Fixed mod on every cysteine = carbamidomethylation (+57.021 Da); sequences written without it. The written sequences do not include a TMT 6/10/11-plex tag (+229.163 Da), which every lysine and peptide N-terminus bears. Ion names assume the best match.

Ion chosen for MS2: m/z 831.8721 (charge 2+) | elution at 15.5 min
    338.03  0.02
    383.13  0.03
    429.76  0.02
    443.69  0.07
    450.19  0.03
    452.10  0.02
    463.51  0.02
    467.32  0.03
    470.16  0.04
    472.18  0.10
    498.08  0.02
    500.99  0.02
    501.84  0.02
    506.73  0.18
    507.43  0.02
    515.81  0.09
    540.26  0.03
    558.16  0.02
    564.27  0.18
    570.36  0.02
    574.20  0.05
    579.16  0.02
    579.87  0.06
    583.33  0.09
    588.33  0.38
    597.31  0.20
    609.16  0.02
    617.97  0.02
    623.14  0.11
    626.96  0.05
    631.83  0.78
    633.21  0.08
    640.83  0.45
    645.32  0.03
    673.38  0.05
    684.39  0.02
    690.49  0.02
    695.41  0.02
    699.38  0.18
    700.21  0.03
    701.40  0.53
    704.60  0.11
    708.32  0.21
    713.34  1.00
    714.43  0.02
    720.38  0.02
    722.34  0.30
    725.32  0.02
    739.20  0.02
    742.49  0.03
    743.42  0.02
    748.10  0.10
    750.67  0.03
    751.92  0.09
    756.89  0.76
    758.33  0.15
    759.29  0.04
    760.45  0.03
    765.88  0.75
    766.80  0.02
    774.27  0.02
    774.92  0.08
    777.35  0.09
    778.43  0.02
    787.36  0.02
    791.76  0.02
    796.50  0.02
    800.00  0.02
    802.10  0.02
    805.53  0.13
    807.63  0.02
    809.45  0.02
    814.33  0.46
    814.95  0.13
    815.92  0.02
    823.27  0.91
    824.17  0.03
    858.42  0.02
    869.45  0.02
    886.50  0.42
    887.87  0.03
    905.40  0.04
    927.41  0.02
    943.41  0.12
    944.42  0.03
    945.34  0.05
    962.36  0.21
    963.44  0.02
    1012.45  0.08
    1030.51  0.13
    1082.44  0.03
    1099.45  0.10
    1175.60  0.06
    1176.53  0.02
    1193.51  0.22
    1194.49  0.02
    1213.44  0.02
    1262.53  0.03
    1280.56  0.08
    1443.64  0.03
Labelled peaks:
* 383.13 = y3
* 450.19 = b2
* 452.10 = y4-H2O
* 470.16 = y4
* 472.18 = b7^2
* 515.81 = b8^2
* 564.27 = b3
* 597.31 = b9^2
* 633.21 = y5
* 640.83 = b10^2
* 673.38 = a4
* 701.40 = b4
* 722.34 = b11^2
* 758.33 = b5
* 765.88 = b12^2
* 777.35 = y7
* 778.43 = y7 iso1
* 823.27 = precursor-H2O^2
* 858.42 = a6
* 869.45 = b6-NH3
* 886.50 = b6
* 905.40 = y8
* 943.41 = b7
* 945.34 = y9-NH3
* 962.36 = y9
* 963.44 = y9 iso1
* 1012.45 = b8-H2O
* 1030.51 = b8
* 1082.44 = y10-NH3
* 1099.45 = y10
* 1175.60 = b9-H2O
* 1193.51 = b9
* 1194.49 = b9 iso1
* 1213.44 = y11
* 1262.53 = b10-H2O
* 1280.56 = b10
* 1443.64 = b11
ID: GYNHGQGSYSYSN
How sure: 0.99
Chemical formula: C69[13C]4H100N19[15N]O25
Calculated monoisotopic mass: 1661.7273 Da
Matched intensity: 49%
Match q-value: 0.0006
Neutral mass: 1661.730 Da
Cleavage: one end was not made by the enzyme

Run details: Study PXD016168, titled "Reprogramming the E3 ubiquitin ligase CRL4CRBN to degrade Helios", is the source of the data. Sampled organism(s): Homo sapiens. enzyme=trypsin. Precursors were fragmented using CID; instrument: Orbitrap Fusion Lumos. The fragment scans are low resolution (about ±0.5 m/z).